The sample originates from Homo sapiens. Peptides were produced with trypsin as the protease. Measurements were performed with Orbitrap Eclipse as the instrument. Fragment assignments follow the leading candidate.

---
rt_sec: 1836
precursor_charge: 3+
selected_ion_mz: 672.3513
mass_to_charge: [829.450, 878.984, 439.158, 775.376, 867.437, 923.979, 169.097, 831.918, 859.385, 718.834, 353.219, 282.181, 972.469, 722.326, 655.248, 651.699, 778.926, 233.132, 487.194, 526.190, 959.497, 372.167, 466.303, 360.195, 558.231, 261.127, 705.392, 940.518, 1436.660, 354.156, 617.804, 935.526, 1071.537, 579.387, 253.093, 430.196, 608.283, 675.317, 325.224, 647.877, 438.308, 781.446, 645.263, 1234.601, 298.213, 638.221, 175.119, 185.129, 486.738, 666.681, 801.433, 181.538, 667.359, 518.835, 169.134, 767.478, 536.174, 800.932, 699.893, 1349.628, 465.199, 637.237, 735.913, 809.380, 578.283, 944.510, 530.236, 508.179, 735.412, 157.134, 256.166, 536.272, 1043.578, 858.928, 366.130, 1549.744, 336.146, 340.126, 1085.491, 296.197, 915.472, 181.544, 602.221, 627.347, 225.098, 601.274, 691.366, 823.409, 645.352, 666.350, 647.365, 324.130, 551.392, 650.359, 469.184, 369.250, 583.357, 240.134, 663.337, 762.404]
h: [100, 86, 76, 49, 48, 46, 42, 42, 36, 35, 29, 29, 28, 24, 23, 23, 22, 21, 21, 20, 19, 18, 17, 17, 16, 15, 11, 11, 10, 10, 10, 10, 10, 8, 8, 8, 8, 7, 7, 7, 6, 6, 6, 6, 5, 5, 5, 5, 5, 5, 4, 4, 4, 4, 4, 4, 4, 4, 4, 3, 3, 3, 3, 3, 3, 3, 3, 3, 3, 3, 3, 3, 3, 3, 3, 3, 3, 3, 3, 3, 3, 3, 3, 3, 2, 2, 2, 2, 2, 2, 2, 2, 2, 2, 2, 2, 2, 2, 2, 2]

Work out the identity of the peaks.
- y13^2, 775.376
- y15^2, 867.437
- y16^2, 923.979
- b2, 169.097
- y14^2, 831.918
- y7, 859.385
- y12^2, 718.834
- b4, 353.219
- b3, 282.181
- y8, 972.469
- y6, 722.326
- y17^2, 959.497
- b5, 466.303
- y4^2, 261.127
- y12, 1436.660
- y10^2, 617.804
- y9, 1071.537
- b6, 579.387
- y7^2, 430.196
- y5, 608.283
- y11^2, 675.317
- a4, 325.224
- a5, 438.308
- b8, 781.446
- y10, 1234.601
- LAL internal, 298.213
- y1, 175.119
- AL internal, 185.129
- y8^2, 486.738
- precursor-NH3^3, 666.681
- y11, 1349.628
- SDYV internal, 465.199
- b9, 944.510
- AL-CO internal, 157.134
- ALA internal, 256.166
- y9^2, 536.272
- b10, 1043.578
- y15-NH3^2, 858.928
- SDY internal, 366.130
- y13, 1549.744
- y16-NH3^2, 915.472
- y14-NH3^2, 823.409
- precursor-H2O^3, 666.350
- b12^2, 647.365
- a6, 551.392
- ALAL internal, 369.250

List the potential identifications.
PALALLSDYVLHNSNTMR, secure

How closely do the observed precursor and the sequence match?
That is an error of +0.7 ppm, since the calculated m/z is 672.3508.

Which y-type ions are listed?
y1, y4, y5, y6, y7, y8, y9, y10, y11, y12, y13, y14, y15, y16 and y17.